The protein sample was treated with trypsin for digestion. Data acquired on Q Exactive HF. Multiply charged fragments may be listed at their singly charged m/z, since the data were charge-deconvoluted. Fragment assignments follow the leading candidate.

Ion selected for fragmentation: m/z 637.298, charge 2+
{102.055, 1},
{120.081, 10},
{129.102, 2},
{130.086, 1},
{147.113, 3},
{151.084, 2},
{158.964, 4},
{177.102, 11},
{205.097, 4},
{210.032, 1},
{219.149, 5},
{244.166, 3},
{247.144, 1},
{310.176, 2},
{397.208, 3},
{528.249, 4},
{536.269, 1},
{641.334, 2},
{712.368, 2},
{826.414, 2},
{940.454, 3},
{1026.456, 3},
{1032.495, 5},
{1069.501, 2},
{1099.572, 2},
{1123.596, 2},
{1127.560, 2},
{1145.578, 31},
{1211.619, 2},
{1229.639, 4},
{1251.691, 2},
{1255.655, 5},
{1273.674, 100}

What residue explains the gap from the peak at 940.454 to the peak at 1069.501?
The two peaks differ by 129.047; this matches glutamate (E), residue mass 129.043.

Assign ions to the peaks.
102.055  immonium E
120.081  immonium F
129.102  y1-H2O+
130.086  y1-NH3+
147.113  y1+
177.102  a2+
205.097  b2+
310.176  y2+
397.208  y3+
528.249  y4+
641.334  y5+
712.368  y6+
826.414  y7+
940.454  y8+
1069.501  y9+

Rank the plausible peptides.
GFENNALMSYK
Estimated probability: 99%

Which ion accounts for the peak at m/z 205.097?
For m/z 205.097, the assignment is b2+: the first 2 residues (GF), charge 1+.